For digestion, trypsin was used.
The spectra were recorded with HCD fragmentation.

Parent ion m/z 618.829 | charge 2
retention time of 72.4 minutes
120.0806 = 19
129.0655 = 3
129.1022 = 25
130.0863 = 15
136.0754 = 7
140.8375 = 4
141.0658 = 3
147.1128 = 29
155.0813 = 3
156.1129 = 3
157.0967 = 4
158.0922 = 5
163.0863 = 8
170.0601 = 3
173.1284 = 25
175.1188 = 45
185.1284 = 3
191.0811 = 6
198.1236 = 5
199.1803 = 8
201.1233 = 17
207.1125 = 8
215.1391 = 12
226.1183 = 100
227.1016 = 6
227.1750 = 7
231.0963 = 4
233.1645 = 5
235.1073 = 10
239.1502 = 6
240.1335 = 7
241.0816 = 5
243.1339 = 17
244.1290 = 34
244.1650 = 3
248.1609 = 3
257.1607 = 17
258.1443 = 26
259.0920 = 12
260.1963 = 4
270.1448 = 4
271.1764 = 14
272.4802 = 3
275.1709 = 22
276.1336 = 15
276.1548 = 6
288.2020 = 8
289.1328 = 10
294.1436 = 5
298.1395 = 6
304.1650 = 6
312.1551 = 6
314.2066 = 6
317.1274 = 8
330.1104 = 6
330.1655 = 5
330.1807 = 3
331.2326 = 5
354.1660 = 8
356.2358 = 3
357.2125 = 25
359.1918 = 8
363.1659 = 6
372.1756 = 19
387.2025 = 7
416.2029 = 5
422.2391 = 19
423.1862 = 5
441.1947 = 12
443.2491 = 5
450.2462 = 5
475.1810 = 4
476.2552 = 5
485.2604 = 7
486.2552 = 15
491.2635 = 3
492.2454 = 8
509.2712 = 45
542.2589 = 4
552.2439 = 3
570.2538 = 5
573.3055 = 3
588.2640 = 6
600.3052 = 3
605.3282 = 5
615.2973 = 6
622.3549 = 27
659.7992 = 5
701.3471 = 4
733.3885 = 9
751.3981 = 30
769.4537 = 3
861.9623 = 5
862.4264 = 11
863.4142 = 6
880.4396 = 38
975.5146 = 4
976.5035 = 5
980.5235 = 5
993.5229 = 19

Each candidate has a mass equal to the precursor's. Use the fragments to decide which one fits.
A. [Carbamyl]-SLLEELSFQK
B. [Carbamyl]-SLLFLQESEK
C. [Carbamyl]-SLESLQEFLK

The peptide is [Carbamyl]-SLLEELSFQK (A). Match counts for b and y ions: 12 for A, 6 for B and 5 for C.

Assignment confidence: very high
Peak labels:
F immonium 120.0806
y1-H2O 129.1022
y1-NH3 130.0863
y1 147.1128
internal-LS-CO 173.1284
internal-LL-CO 199.1803
internal-LS 201.1233
internal-SF-CO 207.1125
internal-LE-CO 215.1391
b2-H2O 226.1183
internal-LL 227.1750
internal-EE-CO 231.0963
internal-SF 235.1073
internal-EE-H2O 241.0816
internal-LE 243.1339
b2 244.1290
y2-H2O 257.1607
y2-NH3 258.1443
internal-EE 259.0920
y2 275.1709
internal-FQ 276.1336
internal-ELS-H2O 312.1551
internal-ELS 330.1655
internal-LEE-H2O 354.1660
b3 357.2125
internal-SFQ 363.1659
internal-LEE 372.1756
y3 422.2391
internal-LLEE 485.2604
b4 486.2552
y4-H2O 491.2635
y4-NH3 492.2454
y4 509.2712
y5-NH3 605.3282
b5 615.2973
y5 622.3549
y6-H2O 733.3885
y6 751.3981
y7-H2O 862.4264
y7-NH3 863.4142
y7 880.4396
y8-H2O 975.5146
y8-NH3 976.5035
y8 993.5229